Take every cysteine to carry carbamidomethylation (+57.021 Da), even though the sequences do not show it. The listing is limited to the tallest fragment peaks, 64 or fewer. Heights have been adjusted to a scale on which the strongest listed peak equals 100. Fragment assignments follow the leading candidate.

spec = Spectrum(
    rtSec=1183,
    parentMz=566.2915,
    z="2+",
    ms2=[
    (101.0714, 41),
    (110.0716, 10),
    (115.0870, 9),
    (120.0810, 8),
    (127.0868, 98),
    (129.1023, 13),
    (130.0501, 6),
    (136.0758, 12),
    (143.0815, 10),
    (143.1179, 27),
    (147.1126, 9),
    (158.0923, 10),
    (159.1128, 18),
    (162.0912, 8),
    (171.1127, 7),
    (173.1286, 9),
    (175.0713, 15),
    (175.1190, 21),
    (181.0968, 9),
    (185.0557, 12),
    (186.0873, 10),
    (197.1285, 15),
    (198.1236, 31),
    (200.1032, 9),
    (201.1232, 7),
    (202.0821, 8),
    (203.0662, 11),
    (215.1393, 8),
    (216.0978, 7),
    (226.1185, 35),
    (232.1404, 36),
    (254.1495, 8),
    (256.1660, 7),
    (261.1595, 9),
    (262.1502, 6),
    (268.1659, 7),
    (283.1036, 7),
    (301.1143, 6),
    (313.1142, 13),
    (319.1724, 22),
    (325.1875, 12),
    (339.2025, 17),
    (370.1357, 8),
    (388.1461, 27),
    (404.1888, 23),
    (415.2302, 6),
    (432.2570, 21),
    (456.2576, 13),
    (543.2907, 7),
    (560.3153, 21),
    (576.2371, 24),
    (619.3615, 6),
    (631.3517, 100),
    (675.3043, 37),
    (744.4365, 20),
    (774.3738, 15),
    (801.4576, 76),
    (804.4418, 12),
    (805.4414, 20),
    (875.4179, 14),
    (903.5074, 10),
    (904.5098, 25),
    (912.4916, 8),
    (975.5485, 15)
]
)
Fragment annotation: y(6) (631.3517), y(8) (801.4576), imm. Q (101.0714), b(4) (388.1461), y(3) (319.1724), y(4) (432.2570), y(5) (560.3153), y(1) (175.1190), y(7) (744.4365), a(2) (175.0713), b(3)-H2O (313.1142), y(9)-H2O++ (456.2576), b(2)-H2O (185.0557), b(2) (203.0662), y(1)-NH3 (158.0923), b(4)-H2O (370.1357), y(9)-NH3 (912.4916), y(5)-NH3 (543.2907), y(4)-NH3 (415.2302), y(2) (262.1502)
Top candidate: DSQGIAQLGSR (firm)
Theoretical neutral mass: 1130.5680 Da; Precursor error: +0.4 ppm; Cleavages seen: 9 of 10; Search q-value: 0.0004; Order not shown by the fragments: D1-S2

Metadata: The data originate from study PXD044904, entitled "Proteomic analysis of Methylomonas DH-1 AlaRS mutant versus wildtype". The specimen is from Methylomonas sp. The study asks why a single-point mutation (L219M) in alanyl-tRNA synthetase raises lactate tolerance in the methanotroph Methylomonas sp. DH-1. Whole-cell proteomes of strains carrying wild-type AlaRS or AlaRS L219M were compared under normal growth and lactate stress. Recorded for this sample: strain: DH-1; material: cells; medium: nitrate mineral salts medium with 20% methane. Protease: trypsin. Fragmentation: HCD; instrument: Q Exactive Plus.